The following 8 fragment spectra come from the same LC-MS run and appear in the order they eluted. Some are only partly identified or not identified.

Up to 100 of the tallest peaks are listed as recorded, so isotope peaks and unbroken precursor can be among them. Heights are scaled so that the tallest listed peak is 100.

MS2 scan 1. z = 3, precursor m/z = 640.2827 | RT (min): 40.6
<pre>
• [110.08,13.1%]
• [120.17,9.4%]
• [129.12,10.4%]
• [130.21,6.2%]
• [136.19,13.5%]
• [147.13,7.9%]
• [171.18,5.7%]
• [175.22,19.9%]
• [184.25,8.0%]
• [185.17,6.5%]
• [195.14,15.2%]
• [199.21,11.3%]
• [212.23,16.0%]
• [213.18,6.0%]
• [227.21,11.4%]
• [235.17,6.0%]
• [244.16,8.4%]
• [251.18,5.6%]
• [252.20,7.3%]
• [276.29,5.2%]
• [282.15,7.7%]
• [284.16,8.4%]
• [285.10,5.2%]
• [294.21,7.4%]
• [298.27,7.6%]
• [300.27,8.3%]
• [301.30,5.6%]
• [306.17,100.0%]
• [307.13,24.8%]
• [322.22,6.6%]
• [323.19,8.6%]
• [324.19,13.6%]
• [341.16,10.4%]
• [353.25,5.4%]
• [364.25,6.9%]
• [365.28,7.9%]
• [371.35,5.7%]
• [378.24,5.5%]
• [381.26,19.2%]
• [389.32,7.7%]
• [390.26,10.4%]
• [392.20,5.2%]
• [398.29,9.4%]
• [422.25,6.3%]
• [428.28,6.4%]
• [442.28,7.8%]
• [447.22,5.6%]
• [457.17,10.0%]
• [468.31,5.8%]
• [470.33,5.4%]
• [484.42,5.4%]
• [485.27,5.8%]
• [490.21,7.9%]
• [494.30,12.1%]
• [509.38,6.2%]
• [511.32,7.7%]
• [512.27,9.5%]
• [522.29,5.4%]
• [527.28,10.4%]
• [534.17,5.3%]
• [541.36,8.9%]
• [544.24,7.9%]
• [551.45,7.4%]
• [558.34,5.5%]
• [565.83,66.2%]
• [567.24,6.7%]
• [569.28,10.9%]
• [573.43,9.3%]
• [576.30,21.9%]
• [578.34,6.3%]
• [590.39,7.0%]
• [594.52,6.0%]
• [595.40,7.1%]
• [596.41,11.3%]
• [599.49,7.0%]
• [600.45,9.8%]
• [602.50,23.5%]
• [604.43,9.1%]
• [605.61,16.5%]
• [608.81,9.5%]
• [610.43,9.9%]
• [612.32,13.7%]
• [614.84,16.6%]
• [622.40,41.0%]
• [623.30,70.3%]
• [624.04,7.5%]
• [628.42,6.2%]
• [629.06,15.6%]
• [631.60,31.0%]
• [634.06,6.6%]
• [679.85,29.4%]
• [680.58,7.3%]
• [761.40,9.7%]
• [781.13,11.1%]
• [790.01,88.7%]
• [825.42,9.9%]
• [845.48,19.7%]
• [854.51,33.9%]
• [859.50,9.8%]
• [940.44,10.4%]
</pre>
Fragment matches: y(1) (175.22), y(2) (306.17), y(4) (522.29), y(9)++ (565.83), y(10)++ (623.30), y(11)++ (679.85), y(13)++ (790.01), y(13)+++ (527.28), y(14)++ (854.51), y(15)+++ (602.50), b(2) (212.23), b(3) (341.16), b(4) (398.29), b(2)-NH3 (195.14), b(3)-H2O (323.19), b(3)-NH3 (324.19), b(4)-NH3 (381.26), b(5)-NH3 (544.24), a(2) (184.25), y(12)++ or a(7) (761.40), Imm-H (110.08), Imm-Y (136.19)
Best hit: NPEGYIN(deam)GREEHTDMR
Confidence in the match: good
Modified residues: deamidation on N7; Precursor mass error: -0.7 ppm; Bonds covered: 10 of 15; Protein: dihydrofolate reductase (SPN3US_0058, G5DEF1)

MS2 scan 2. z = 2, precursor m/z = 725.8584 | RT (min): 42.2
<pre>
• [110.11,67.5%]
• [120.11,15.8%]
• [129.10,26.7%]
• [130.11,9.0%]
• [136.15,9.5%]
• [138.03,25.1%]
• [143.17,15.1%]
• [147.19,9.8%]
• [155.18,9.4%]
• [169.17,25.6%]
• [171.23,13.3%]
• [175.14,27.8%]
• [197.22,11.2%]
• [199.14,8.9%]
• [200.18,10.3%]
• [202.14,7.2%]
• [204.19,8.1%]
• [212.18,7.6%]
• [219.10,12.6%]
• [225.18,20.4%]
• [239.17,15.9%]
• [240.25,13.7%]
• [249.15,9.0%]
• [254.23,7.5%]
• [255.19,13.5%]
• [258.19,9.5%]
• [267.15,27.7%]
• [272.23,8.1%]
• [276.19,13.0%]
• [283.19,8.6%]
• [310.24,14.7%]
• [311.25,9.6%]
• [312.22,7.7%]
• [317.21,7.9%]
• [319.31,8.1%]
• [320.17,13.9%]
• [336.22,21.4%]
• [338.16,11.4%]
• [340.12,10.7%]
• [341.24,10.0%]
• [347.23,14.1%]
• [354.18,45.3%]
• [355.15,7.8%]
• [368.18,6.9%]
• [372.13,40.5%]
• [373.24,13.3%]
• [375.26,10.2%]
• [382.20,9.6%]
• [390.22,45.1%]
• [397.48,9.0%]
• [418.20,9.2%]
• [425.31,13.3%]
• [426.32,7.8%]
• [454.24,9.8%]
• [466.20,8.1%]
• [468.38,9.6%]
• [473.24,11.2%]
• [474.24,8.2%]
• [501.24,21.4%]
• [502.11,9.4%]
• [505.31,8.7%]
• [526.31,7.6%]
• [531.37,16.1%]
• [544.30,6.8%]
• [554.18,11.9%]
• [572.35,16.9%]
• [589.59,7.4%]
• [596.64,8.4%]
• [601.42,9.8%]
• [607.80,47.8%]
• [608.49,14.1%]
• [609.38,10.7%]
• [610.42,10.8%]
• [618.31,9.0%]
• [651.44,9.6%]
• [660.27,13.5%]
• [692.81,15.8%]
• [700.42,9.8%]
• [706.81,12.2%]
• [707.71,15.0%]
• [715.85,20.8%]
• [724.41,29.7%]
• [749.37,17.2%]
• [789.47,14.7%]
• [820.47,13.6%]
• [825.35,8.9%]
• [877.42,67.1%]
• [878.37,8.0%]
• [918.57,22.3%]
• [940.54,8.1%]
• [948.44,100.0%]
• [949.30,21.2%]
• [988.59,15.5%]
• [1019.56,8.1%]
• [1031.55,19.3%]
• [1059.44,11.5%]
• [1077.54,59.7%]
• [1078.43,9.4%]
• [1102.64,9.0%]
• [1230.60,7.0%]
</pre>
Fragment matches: y(1) (175.14), y(2) (276.19), y(3) (375.26), y(7) (789.47), y(9) (1031.55), y(10) (1102.64), y(11) (1230.60), b(2) (219.10), b(3) (347.23), b(4) (418.20), b(6) (660.27), y(2)-H2O (258.19), b(2)-NH3 (202.14), a(3) (319.31), a(4) (390.22), b(5) or y(5) (531.37), y(8) or b(8) (918.57), parent-H2O++ (715.85)
Best hit: AM(ox)QALEEEGVVTR with an M+2 precursor
Confidence in the match: good
Modified residues: oxidation on M2; Bonds covered: 7 of 12

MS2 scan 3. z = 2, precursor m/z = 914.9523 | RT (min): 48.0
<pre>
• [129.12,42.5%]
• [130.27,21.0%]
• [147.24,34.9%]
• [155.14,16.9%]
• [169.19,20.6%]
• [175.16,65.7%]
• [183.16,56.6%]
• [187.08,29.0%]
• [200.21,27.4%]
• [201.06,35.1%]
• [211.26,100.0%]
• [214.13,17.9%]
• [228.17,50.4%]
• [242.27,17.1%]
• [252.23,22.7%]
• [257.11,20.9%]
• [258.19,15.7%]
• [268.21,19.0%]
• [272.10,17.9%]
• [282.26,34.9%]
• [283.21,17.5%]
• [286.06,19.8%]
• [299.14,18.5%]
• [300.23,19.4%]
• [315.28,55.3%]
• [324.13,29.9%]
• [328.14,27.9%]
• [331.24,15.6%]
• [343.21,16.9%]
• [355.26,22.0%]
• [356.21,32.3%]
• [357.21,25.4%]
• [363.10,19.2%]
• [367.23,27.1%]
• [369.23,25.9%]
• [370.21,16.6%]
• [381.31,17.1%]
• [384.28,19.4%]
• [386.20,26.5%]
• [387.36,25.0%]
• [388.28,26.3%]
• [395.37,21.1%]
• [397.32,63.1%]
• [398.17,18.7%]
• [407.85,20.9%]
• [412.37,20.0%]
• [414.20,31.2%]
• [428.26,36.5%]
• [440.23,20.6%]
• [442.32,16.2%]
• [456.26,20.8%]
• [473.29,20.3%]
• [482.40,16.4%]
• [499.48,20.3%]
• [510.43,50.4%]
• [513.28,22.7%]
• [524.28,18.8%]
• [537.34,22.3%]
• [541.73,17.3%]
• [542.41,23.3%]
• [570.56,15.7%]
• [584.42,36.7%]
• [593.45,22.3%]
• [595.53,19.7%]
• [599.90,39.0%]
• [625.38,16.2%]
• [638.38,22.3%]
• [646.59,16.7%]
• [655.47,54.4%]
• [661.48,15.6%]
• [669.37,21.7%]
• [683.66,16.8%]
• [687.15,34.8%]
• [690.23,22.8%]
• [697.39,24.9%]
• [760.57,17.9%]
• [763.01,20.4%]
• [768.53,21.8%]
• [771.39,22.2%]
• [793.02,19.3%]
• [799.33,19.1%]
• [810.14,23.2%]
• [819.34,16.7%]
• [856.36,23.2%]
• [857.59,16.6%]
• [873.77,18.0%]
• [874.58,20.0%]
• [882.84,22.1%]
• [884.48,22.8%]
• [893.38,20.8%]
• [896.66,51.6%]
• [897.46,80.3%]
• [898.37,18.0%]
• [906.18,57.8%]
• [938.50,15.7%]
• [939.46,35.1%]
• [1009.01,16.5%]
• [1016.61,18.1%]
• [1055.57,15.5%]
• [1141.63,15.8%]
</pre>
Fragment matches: y(1) (175.16), y(2) (272.10), y(4) (513.28), y(5) (584.42), y(8) (938.50), b(2) (187.08), b(3) (315.28), b(4) (414.20), b(6) (661.48), y(3)-H2O (367.23), b(2)-H2O (169.19), b(4)-NH3 (397.32), b(7)-H2O (771.39), a(4) (386.20), a(5) (473.29), b(4)-NH3 isotope (398.17)
Best hit: SVQVSC(cam)QTPEQAQLPR with an M+1 precursor
Confidence in the match: fair

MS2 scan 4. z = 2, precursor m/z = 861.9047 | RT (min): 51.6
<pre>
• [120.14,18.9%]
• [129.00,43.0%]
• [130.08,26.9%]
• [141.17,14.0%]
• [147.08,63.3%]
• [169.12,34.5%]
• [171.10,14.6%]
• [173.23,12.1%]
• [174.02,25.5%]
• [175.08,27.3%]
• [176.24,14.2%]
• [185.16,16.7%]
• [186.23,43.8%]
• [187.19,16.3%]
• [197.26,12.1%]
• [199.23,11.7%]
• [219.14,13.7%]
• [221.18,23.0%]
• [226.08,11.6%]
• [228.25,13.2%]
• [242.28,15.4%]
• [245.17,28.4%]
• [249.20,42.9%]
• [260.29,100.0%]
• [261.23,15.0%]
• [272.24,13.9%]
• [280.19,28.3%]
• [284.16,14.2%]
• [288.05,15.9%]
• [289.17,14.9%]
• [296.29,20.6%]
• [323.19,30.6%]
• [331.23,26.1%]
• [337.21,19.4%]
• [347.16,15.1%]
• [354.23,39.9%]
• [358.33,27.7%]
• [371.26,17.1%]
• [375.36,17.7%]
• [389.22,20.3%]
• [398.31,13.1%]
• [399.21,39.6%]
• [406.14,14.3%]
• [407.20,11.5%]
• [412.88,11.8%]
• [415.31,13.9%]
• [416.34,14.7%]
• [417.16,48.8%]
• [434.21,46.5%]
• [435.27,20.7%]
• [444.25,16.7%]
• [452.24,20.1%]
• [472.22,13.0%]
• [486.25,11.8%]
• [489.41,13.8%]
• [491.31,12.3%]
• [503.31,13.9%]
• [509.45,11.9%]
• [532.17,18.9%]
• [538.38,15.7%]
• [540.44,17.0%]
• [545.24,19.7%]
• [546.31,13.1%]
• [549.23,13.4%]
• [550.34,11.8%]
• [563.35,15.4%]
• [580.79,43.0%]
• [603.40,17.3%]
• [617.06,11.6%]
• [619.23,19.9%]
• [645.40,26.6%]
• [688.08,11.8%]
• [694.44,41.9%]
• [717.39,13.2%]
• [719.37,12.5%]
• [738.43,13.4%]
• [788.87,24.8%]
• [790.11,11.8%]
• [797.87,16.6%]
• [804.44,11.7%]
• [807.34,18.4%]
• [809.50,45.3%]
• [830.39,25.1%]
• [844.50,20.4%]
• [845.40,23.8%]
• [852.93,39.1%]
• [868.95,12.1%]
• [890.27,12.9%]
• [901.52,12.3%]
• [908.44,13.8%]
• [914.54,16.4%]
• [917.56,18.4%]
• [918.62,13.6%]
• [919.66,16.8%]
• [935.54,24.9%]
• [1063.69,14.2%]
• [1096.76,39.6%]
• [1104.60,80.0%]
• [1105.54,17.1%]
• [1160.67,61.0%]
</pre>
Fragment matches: y(1) (147.08), y(2) (260.29), y(3) (331.23), y(4) (444.25), y(7) (807.34), y(8) (935.54), y(9) (1063.69), y(10) (1160.67), y(10)++ (580.79), b(4) (563.35), y(1)-H2O (129.00), y(2)-H2O (242.28), b(2)-H2O (199.23), b(3)-H2O (417.16), b(4)-H2O (545.24), parent-H2O++ (852.93)
Best hit: ESW(diox)QPQQM(ox)SELALK
Confidence in the match: good
Modified residues: dioxidation on W3 and oxidation on M8; Precursor mass error: +1.0 ppm; Bonds covered: 8 of 13

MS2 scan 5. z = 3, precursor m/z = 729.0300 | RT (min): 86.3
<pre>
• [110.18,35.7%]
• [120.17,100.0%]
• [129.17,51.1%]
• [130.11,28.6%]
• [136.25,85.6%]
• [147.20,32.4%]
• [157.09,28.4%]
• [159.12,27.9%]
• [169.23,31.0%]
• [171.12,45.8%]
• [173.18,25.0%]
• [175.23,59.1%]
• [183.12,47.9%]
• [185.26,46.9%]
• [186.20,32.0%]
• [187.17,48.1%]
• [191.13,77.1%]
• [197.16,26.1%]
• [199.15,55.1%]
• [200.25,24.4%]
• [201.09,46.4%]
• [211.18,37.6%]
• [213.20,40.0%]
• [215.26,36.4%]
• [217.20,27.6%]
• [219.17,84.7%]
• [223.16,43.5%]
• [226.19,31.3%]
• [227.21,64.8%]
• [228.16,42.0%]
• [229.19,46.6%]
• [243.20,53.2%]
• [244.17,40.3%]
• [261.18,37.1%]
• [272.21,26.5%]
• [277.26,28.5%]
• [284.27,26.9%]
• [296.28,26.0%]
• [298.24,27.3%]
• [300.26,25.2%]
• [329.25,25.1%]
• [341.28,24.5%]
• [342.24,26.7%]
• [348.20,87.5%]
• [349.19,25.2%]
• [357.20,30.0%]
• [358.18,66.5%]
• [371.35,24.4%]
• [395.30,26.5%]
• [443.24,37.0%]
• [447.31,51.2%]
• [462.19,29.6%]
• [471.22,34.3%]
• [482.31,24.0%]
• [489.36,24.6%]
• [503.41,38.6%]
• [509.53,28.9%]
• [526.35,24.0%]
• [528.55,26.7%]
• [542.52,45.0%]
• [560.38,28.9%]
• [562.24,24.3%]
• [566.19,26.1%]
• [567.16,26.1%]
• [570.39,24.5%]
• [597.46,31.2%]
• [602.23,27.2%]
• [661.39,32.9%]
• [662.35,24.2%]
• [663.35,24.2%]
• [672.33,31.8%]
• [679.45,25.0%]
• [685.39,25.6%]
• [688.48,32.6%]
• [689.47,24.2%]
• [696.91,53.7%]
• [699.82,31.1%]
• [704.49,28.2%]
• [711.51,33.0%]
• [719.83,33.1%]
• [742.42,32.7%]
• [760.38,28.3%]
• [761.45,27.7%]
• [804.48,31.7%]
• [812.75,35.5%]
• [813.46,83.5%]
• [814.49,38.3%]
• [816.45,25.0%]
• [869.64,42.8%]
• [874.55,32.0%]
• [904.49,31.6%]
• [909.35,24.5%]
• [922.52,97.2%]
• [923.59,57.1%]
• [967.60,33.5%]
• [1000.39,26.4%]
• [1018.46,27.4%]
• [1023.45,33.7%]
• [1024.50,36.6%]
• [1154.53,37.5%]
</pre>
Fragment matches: y(1) (175.23), y(3) (489.36), y(5) (688.48), y(7) (922.52), y(8) (1023.45), y(9) (1154.53), y(11)++ (699.82), y(14)++ (869.64), b(2) (219.17), b(3) (348.20), b(4) (447.31), y(7)-H2O (904.49), a(2) (191.13), y(4) or b(5) (560.38), y(13)++ or b(14)++ (812.75), Imm-H (110.18), Imm-F (120.17), Imm-W (159.12), y(7) isotope (923.59)
Best hit: AFEVLPEMIMTPHQAWQR with an M+1 precursor
Confidence in the match: firm
Modified residues: none; Bonds covered: 10 of 17

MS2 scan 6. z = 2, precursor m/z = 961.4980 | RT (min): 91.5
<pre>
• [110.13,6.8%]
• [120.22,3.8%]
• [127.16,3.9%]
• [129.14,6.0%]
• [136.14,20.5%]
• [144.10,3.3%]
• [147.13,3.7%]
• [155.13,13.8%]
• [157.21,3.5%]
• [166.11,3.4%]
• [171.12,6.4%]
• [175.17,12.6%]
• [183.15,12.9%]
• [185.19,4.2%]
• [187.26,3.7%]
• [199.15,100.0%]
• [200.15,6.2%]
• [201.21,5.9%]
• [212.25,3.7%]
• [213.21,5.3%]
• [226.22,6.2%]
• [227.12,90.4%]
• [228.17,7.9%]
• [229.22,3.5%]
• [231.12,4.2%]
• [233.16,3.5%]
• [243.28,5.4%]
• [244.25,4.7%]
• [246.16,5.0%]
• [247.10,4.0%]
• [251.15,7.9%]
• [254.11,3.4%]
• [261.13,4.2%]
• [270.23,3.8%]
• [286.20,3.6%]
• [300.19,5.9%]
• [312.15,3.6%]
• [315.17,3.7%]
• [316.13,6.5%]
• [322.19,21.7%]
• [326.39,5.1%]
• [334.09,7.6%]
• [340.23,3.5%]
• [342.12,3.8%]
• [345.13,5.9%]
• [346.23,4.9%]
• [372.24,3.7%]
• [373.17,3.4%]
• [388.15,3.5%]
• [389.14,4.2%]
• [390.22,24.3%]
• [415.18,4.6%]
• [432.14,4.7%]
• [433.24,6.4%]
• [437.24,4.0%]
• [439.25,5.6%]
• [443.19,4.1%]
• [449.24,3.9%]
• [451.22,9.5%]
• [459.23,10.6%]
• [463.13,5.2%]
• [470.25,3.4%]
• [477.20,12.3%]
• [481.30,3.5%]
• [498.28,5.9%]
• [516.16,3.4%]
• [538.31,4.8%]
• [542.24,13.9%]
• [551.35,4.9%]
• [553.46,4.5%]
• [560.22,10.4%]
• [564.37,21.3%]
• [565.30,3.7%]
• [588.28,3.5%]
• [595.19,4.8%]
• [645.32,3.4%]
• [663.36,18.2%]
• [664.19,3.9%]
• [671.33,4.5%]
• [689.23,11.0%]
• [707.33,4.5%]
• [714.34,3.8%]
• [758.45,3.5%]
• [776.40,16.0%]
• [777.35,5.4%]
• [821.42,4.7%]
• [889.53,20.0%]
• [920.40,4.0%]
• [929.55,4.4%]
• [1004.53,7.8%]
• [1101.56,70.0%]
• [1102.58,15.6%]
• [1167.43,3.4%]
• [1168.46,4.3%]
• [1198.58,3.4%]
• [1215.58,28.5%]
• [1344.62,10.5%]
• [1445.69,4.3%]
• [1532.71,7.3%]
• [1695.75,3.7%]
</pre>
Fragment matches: y(1) (175.17), y(2) (322.19), y(3) (451.22), y(4) (564.37), y(5) (663.36), y(6) (776.40), y(7) (889.53), y(8) (1004.53), y(9) (1101.56), y(9)++ (551.35), y(10) (1215.58), y(11) (1344.62), y(12) (1445.69), y(13) (1532.71), y(14) (1695.75), b(2) (227.12), b(3) (390.22), b(4) (477.20), b(6) (707.33), b(7) (821.42), y(3)-H2O (433.24), y(5)-H2O (645.32), y(6)-H2O (758.45), y(9)-H2O++ (542.24), y(10)-NH3 (1198.58), b(3)-H2O (372.24), b(4)-H2O (459.23), b(5)-H2O (560.22), b(6)-H2O (689.23), a(2) (199.15), a(4) (449.24), Imm-Y (136.14), y(4) isotope (565.30), y(5) isotope (664.19), y(6) isotope (777.35), y(9) isotope (1102.58)
Best hit: (+26)-TVYSTENPDLLVLEFR
Confidence in the match: good
Modified residues: an acetaldehyde adduct on the N-terminus; Precursor mass error: -1.0 ppm; Bonds covered: 14 of 15

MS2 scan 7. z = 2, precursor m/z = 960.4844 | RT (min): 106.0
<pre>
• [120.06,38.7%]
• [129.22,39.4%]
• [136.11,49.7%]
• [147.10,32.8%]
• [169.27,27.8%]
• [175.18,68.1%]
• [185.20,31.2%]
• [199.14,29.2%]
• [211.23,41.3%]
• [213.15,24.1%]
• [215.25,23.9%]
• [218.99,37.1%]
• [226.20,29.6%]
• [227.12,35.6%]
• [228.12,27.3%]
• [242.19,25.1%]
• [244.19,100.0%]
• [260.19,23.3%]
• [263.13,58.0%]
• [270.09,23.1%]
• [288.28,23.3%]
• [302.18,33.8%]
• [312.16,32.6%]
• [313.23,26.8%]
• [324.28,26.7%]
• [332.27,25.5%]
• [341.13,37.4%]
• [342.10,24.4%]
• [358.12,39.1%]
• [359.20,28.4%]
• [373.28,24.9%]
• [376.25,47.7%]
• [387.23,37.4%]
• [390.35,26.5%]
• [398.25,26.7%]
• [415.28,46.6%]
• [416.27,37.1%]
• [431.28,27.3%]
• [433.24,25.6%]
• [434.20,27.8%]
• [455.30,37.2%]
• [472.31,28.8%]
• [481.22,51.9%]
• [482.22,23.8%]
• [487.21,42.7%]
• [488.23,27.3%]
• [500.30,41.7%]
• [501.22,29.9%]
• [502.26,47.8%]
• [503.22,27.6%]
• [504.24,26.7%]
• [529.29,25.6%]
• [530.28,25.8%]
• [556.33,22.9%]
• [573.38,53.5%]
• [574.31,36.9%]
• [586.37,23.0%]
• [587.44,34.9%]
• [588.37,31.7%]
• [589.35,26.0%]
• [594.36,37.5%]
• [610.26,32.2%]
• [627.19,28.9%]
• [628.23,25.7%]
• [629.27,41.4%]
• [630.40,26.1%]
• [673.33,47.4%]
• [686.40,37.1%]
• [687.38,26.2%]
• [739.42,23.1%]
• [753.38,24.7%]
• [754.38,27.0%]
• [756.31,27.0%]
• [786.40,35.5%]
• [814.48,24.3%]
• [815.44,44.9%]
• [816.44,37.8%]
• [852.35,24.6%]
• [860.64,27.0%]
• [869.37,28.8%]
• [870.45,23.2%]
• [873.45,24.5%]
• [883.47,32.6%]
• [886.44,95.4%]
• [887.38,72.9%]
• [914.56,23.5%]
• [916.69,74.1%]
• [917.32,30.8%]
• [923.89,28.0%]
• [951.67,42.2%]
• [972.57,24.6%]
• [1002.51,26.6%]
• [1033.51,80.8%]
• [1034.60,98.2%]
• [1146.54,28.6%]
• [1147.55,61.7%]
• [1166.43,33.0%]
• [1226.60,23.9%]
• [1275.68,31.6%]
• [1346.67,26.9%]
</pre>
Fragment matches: y(1) (175.18), y(2) (288.28), y(3) (387.23), y(4) (502.26), y(5) (573.38), y(6) (686.40), y(7) (815.44), y(10) (1146.54), y(12)++ (673.33), b(3) (358.12), b(4) (487.21), b(12) (1346.67), b(2)-NH3 (213.15), b(3)-NH3 (341.13), b(6)-H2O (627.19), b(7)-NH3 (756.31), b(8)-NH3 (869.37), y(5)-NH3 or b(5)-H2O (556.33), y(8) or b(8) (886.44), y(9) or b(9) (1033.51), Imm-F (120.06)
Best hit: DNQESAQLFAELADVIR with an M+1 precursor
Confidence in the match: fair
Other possibilities: DNQESAQ(deam)LFAELADVIR [speculative]
Either deamidation, or the instrument picked a heavier isotope.

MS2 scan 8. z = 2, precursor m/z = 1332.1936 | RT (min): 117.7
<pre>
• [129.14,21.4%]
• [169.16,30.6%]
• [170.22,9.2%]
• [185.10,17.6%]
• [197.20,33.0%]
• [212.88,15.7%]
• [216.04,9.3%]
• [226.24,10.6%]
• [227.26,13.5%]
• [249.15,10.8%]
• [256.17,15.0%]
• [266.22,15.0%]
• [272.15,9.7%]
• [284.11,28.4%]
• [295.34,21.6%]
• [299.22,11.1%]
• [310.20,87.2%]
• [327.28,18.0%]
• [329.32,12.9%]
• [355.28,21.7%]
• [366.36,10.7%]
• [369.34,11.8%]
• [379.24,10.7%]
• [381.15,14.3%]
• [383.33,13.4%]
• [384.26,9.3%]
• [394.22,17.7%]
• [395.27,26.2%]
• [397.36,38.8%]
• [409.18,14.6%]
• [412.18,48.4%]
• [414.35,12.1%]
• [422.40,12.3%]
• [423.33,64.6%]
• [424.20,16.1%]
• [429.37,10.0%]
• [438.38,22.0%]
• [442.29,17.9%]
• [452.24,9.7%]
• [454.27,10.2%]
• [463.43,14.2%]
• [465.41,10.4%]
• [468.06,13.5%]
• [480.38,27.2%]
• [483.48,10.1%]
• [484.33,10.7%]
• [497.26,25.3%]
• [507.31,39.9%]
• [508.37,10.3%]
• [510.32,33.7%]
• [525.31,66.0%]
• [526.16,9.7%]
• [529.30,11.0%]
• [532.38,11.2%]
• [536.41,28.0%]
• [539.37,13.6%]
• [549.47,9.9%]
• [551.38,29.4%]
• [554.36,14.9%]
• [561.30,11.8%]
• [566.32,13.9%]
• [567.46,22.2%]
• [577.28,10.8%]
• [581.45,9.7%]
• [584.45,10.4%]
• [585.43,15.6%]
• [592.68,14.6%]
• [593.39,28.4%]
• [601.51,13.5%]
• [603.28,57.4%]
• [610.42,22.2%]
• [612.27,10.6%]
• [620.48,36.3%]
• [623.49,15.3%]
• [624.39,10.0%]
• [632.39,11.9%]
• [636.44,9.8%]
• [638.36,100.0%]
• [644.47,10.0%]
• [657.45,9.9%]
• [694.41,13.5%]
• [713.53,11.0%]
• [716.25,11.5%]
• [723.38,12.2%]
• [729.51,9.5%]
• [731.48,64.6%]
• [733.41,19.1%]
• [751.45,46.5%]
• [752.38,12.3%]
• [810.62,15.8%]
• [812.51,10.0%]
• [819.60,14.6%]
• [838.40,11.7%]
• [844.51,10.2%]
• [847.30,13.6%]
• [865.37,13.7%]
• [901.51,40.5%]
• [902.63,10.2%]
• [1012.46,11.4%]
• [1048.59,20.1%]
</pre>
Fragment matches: y(2) (249.15), y(6) (603.28), y(7) (731.48), y(8) (844.51), y(9) (901.51), y(10) (1048.59), b(2) (129.14), b(3) (216.04), b(5) (412.18), b(6) (525.31), b(7) (638.36), b(8) (751.45), b(9) (838.40), b(5)-H2O (394.22), b(6)-H2O (507.31), b(8)-H2O (733.41), a(6) (497.26), a(7) (610.42), b(6)-H2O isotope (508.37), b(6) isotope (526.16), b(8) isotope (752.38), y(9) isotope (902.63)
Best hit: GASPVLLISDTGFDELFGLKPSVATE
Confidence in the match: firm
Modified residues: none; Precursor mass error: -0.6 ppm; Bonds covered: 13 of 25; Protein: Putative virion structural protein 8 (SPN3US_0081, G5DEH4)

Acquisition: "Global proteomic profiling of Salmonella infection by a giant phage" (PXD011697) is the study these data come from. The sample was taken from Salmonella phage SPN3US. Conditions of this sample: material: cells; medium: M9CA medium with glucose. Proteins were proteolysed with trypsin. These spectra were measured on Orbitrap Fusion Lumos. Fragment tolerance: 0.5 m/z.